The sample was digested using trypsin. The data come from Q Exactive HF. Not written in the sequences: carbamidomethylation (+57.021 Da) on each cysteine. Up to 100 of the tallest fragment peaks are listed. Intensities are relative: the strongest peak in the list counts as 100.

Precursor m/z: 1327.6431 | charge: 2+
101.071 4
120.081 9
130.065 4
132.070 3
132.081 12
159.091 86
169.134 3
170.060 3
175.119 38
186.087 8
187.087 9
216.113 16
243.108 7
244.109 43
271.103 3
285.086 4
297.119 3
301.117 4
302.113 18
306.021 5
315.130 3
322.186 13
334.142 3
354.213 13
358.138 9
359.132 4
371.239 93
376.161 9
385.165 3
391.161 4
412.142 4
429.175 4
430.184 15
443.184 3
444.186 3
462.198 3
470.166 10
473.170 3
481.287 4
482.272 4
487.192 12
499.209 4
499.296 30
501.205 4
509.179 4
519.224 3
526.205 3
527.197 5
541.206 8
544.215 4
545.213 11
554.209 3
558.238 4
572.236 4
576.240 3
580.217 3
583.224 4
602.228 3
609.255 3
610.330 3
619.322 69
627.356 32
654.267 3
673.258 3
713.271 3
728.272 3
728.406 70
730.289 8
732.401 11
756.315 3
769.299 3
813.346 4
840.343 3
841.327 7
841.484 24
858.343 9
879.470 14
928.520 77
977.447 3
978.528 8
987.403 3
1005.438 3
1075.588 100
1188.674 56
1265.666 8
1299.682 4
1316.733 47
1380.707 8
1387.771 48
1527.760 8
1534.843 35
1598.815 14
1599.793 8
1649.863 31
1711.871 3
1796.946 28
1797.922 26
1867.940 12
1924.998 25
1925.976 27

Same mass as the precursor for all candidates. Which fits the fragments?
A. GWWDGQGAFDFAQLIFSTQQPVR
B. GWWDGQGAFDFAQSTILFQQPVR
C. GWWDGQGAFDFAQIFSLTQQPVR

GWWDGQGAFDFAQIFSLTQQPVR, option C. b and y ions matched: 21 for A, 19 for B and 23 for C.

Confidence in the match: 99%
Ions assigned: 175.119 [y1]; 371.239 [y3]; 499.296 [y4]; 627.356 [y5]; 728.406 [y6]; 841.484 [y7]; 928.520 [y8]; 1075.588 [y9]; 1188.674 [y10]; 1316.733 [y11]; 1387.771 [y12]; 1534.843 [y13]; 1649.863 [y14]; 1796.946 [y15]; 1867.940 [y16]; 1924.998 [y17]; 244.109 [b2]; 430.184 [b3]; 545.213 [b4]; 602.228 [b5]; 730.289 [b6]; 858.343 [b8]; 1005.438 [b9]; 354.213 [y3-NH3]; 481.287 [y4-H2O]; 482.272 [y4-NH3]; 610.330 [y5-NH3]; 1299.682 [y11-NH3]; 527.197 [b4-H2O]; 713.271 [b6-NH3]; 769.299 [b7-H2O]; 840.343 [b8-H2O]; 841.327 [b8-NH3]; 987.403 [b9-H2O]; 216.113 [a2]; 186.087 [int(GQ)]; 243.108 [int(GQG)]; 302.113 [int(WD)]; 334.142 [int(AFD)]; 359.132 [int(WDG)]; 391.161 [int(GAFD)]; 462.198 [int(DFAQ)]; 487.192 [int(WDGQ)]; 101.071 [Q immonium]; 120.081 [F immonium]; 159.091 [W immonium]